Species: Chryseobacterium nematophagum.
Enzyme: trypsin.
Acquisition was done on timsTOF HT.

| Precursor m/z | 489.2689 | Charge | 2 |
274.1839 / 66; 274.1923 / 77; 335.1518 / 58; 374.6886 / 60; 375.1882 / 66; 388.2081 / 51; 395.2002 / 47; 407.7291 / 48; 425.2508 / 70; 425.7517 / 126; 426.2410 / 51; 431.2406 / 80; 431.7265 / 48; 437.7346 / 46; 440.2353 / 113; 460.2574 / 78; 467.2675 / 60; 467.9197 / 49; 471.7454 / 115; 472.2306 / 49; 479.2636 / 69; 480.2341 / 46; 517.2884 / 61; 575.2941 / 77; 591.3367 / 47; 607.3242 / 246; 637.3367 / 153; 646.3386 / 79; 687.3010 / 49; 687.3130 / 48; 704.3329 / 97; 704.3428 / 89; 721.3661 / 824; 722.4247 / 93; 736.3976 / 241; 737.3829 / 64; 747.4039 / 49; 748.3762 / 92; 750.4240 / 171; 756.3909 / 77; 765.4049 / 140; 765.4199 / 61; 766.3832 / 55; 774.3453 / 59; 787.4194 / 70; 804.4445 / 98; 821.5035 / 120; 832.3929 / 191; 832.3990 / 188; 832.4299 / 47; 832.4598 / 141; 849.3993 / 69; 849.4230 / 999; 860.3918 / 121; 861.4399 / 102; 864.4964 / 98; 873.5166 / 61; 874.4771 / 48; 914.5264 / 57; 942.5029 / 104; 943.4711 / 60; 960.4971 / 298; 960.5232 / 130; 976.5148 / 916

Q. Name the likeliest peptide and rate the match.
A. KQNFGQ(deam)VR
Probability correct: 90%
Competing matches: none close

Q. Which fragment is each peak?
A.
274.1839 y2
460.2574 y4
575.2941 b5
607.3242 y5
687.3130 b6-NH3
704.3329 b6
721.3661 y6
832.3929 y7-NH3
849.4230 y7

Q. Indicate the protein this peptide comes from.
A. TerD family protein (D1632_16020, A0A3M7LAJ8), residues 114 to 121; it is shared, with other genes numbering 1.

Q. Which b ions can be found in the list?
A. b5 and b6.

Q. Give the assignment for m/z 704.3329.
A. mz=704.3329; ion=b6; description=the first 6 residues (KQNFGQ), charge 1+

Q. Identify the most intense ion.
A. It is y7 at m/z 849.4230: the last 7 residues (QNFGQVR), charge 1+.